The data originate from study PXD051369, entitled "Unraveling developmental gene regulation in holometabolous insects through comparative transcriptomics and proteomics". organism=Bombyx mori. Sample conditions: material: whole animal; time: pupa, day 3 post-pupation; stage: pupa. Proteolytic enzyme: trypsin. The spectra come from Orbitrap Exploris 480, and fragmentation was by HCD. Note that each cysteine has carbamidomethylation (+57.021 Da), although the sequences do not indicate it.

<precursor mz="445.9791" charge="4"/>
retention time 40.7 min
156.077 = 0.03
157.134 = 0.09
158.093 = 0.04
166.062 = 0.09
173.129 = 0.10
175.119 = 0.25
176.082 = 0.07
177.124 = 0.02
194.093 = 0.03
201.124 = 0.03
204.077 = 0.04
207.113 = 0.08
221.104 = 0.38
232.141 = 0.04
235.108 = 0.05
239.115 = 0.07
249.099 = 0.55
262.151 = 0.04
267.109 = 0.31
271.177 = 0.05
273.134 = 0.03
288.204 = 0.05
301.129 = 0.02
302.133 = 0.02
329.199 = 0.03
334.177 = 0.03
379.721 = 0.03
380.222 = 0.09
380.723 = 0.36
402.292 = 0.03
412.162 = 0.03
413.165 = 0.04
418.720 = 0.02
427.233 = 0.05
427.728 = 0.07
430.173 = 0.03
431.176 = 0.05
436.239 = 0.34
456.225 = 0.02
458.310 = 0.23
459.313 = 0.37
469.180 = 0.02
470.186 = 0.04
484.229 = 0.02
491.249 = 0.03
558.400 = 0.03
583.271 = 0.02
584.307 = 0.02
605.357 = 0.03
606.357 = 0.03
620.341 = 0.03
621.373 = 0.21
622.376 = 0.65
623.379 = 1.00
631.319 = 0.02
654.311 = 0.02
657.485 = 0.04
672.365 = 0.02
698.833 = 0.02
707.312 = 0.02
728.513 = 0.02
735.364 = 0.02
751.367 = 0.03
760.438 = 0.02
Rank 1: no peptide assigned
Observed mass: 1779.887 Da